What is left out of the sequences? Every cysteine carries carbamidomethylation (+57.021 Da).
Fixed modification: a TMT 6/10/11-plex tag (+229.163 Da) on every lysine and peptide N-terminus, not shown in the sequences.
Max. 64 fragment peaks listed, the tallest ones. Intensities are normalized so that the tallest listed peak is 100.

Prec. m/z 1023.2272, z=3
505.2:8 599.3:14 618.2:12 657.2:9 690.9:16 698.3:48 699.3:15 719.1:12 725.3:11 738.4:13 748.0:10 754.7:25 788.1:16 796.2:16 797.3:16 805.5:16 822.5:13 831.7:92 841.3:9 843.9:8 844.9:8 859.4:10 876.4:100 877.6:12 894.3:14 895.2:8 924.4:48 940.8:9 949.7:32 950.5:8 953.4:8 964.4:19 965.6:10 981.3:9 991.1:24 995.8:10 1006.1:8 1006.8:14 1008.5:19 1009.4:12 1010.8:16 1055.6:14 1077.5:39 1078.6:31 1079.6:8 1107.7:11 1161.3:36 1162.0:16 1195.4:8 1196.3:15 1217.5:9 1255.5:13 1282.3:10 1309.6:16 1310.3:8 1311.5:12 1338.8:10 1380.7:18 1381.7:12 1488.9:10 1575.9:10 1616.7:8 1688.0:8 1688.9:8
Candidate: MLIYTILPDGEVIADSVNFEIEK
ID confidence: probable
Also possible: n/a
Formula: C135[13C]8H229N27[15N]2O42S
Precursor mass error: -0.2 ppm
Matched intensity: 43%
Backbone bonds with an ion: 11 of 22
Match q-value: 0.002
Order not shown by the fragments: M1-I6, P8-E11, V12-I13, D15-S16, E22-K23
Identified fragments:
876.4 → y_5-H2O
1077.5 → b_7
1161.3 → b_19^2+
1078.6 → b_7 isotope
964.4 → b_6
1008.5 → y_6
1380.7 → y_10
1309.6 → y_9
690.9 → y_10^2+
788.1 → b_12^2+ or y_12-H2O^2+
797.3 → y_12^2+
894.3 → y_5
738.4 → b_11^2+ or y_11-H2O^2+
877.6 → y_5-H2O isotope
618.2 → y_3
1009.4 → y_6 isotope
1381.7 → y_10 isotope
1107.7 → y_7
1282.3 → b_21^2+
965.6 → b_6 isotope
995.8 → y_16^2+
981.3 → b_16^2+
844.9 → b_13^2+
895.2 → y_5 isotope
505.2 → y_2

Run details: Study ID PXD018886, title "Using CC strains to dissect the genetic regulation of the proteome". The sample derives from Mus musculus. Liver lysed in urea/EPPS, reduced, alkylated, Lys-C/trypsin digested, TMT11plex labelled with pooled reference channel, basic pH reversed-phase fractionation (12 of 24 fractions), nanoLC on Accucore C18, Orbitrap Fusion Lumos SPS-MS3. Recorded for this sample: material: liver; strain: Collaborative Cross inbred strains (mixed); mixed: 10 Collaborative Cross mice of both sexes plus pooled reference channel. The proteins underwent trypsin digestion. Fragmentation by CID; spectra measured on Orbitrap Fusion Lumos. MS2 resolution: low (0.5 m/z tolerance).